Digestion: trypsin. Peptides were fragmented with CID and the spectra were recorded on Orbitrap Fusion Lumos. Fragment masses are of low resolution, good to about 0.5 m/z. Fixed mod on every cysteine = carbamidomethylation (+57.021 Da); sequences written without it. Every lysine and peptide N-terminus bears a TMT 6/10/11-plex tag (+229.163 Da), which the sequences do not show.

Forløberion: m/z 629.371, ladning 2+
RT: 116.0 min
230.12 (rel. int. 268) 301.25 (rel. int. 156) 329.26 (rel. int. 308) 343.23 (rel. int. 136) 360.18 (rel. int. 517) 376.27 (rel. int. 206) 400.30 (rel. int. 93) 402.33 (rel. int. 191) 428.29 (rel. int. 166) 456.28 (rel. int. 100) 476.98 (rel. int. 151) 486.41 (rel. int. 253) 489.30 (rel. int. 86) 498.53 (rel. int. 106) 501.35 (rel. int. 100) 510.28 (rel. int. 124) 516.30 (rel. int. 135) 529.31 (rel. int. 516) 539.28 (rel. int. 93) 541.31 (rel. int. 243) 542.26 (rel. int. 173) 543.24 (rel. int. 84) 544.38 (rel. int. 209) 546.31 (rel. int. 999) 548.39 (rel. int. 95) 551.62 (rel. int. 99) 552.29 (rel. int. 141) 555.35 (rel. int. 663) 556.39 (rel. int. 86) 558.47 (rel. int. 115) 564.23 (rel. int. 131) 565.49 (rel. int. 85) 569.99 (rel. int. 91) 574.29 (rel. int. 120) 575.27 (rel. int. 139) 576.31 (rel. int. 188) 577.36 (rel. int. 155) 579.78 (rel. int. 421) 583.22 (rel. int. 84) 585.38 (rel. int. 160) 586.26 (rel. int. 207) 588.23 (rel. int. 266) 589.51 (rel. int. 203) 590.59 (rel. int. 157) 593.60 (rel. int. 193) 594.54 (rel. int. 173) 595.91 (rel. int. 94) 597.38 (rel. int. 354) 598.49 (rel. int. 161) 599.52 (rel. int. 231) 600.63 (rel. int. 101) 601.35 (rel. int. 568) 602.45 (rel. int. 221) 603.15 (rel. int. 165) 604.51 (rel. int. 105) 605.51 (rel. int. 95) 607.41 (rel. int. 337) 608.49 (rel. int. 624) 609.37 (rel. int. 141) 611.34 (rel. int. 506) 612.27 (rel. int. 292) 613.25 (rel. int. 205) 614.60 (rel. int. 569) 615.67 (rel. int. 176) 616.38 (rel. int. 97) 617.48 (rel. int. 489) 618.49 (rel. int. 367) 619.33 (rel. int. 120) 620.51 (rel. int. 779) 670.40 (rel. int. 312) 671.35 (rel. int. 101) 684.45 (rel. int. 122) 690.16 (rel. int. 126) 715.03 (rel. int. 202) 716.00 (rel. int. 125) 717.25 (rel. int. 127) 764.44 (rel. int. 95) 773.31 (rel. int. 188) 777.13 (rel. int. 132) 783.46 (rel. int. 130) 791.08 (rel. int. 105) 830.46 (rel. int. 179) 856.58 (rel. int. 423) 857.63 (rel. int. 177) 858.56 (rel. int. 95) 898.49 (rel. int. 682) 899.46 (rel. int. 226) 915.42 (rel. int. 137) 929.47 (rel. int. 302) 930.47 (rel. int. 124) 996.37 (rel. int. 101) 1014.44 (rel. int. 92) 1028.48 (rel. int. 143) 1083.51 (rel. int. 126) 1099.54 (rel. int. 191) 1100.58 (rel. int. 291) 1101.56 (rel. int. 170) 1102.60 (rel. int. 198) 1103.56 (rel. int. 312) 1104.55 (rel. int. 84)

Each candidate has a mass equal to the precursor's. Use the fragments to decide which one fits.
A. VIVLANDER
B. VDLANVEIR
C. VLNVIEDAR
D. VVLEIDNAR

VVLEIDNAR, labeled D. Counting the matched b and y ions gives 6 for A, 4 for B, 5 for C and 12 for D.

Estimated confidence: confident
Fragment matches: 301.25 (a1), 329.26 (b1), 360.18 (y3), 400.30 (a2), 428.29 (b2), 541.31 (b3), 588.23 (y5), 620.51 (parent-H2O^2), 670.40 (b4), 671.35 (b4 M+1), 717.25 (y6), 783.46 (b5), 830.46 (y7), 898.49 (b6), 899.46 (b6 M+1), 929.47 (y8), 930.47 (y8 M+1), 1083.51 (b8)